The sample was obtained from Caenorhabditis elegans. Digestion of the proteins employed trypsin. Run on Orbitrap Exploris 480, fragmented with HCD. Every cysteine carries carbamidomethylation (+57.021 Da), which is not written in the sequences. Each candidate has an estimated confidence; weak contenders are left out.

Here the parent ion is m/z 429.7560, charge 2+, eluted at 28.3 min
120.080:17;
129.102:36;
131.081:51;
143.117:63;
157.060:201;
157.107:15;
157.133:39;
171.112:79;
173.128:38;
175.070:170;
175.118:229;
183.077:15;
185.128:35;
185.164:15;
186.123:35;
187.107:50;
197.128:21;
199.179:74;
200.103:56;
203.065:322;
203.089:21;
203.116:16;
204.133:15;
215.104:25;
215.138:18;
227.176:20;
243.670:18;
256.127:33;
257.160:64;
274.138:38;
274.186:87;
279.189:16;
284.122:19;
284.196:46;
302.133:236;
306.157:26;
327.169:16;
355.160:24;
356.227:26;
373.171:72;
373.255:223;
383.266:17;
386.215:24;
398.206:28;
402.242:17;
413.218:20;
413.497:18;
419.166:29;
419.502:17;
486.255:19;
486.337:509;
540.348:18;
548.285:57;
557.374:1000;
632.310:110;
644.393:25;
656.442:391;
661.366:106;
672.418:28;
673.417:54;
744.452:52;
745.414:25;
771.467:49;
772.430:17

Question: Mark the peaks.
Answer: 175.118 (y1+ +R), 274.186 (y2+ +V), 373.255 (y3+ +V), 486.337 (y4+ +L), 243.670 (y4++), 557.374 (y5+ +A), 279.189 (y5++), 656.442 (y6+ +V), 771.467 (y7+ +D), 203.065 (b2+ +SD), 302.133 (b3+ +V), 373.171 (b4+ +A), 486.255 (b5+ +L), 157.107 (y1-H2O+), 257.160 (y2-NH3+), 356.227 (y3-NH3+), 540.348 (y5-NH3+), 284.122 (b3-H2O+), 355.160 (b4-H2O+), 175.070 (a2+), 274.138 (a3+), 143.117 (int. VA-CO), 157.133 (int. AL-CO), 171.112 (int. VA), 185.128 (int. AL), 187.107 (int. DV-CO), 215.104 (int. DV), 284.196 (int. VAL), 383.266 (int. VALV)

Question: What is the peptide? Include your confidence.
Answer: SDVALVVR
Posterior probability: 0.99

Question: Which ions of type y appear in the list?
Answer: y1, y2, y3, y4, y5, y6 and y7.

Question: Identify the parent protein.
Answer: TOG domain-containing protein (gcn-1, B3CJ34), residues 1867 to 1874.